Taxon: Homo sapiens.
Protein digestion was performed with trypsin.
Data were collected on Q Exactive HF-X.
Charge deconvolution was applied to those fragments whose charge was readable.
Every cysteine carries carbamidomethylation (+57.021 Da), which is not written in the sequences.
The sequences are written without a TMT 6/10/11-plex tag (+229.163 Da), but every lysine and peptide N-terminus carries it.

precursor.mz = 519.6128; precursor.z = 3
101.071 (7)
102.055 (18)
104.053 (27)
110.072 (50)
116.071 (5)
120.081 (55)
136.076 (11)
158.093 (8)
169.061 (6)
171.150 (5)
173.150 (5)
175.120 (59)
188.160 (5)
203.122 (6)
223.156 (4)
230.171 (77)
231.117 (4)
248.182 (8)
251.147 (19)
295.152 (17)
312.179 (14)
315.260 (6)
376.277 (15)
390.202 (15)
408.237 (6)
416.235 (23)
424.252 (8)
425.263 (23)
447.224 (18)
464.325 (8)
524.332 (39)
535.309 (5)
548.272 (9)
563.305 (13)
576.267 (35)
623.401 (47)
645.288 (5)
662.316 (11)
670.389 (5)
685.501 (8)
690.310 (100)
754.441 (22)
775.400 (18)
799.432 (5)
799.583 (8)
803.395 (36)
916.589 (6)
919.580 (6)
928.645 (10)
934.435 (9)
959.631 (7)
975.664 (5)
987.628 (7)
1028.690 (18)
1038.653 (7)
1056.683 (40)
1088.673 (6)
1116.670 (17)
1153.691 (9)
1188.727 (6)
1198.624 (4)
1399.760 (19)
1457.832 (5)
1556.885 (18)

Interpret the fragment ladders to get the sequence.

A precursor at m/z 519.6128 with charge 3+ means a neutral mass of 1555.817 Da.

The y-ion series, read from the C-terminus, with a start of 19.018 (water plus a proton):
y1 175.120: +156.102 = R
y2 312.179: +137.059 = H
y3 425.263: +113.084 = L/I
y4 524.332: +99.069 = V
y5 623.401: +99.069 = V
y6 754.441: +131.040 = M
Last y ion to whole peptide (MH+): 802.38 = unidentified residues

b ions: N-terminus first, starting mass one proton (1.007):
b1 390.202: +389.195 = C(+57.02) with the terminal +229.16
b2 447.224: +57.022 = G
b3 576.267: +129.043 = E
b4 690.310: +114.043 = N
b5 803.395: +113.085 = L/I
b6 934.435: +131.040 = M

Match: CGENLMVVLHR, calculated mass 1555.817 Da. The masses do not tell L from I, so that choice is not read from the ladders.

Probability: 99%
Peak annotations:
175.12: y1
312.18: y2
425.26: y3
524.33: y4
623.40: y5
754.44: y6
390.20: b1
447.22: b2
576.27: b3
690.31: b4
803.40: b5
934.44: b6
158.09: y1-NH3
295.15: y2-NH3
408.24: y3-NH3
548.27: a3
662.32: a4
775.40: a5
203.12: int. MV-CO
231.12: int. MV
102.06: imm. E
104.05: imm. M
110.07: imm. H
230.17: tag ion